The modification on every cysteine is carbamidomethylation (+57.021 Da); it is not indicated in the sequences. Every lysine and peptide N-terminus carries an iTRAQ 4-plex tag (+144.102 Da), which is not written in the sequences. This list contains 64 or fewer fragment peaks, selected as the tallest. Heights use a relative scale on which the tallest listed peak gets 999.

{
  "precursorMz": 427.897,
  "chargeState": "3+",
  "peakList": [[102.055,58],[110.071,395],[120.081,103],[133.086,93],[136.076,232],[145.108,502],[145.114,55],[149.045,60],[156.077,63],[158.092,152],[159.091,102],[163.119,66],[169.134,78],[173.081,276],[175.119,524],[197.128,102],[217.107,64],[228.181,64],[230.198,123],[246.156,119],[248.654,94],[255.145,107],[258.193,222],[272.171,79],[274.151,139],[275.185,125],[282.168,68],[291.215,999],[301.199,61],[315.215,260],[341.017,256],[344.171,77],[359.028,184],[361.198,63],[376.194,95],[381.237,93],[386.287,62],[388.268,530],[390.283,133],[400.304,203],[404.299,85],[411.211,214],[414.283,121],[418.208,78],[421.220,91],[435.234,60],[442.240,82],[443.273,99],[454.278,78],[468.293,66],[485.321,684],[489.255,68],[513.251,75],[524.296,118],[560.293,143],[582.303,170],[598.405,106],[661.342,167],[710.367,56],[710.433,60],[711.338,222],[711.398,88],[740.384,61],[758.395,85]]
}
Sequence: HEIPTAQWR
Match probability: 99%
Next best: n/a
Mods: only the fixed ones; Intensity explained: 28%; Protein's organism: Mus musculus; Neutral mass: 1280.669 Da; Order taken from the database: none
Fragment matches:
102.055  immonium E
110.071  immonium H
145.108  intact tag
158.092  y1-NH3
159.091  immonium W
175.119  y1
282.168  b1
344.171  y2-NH3
361.198  y2
411.211  b2
489.255  y3
524.296  b3
560.293  y4
661.342  y5
740.384  y6-H2O
758.395  y6

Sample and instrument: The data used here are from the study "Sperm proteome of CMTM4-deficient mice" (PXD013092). Origin (species): Mus musculus. Enzymatic digestion was performed using trypsin. Which instrument? Q Exactive.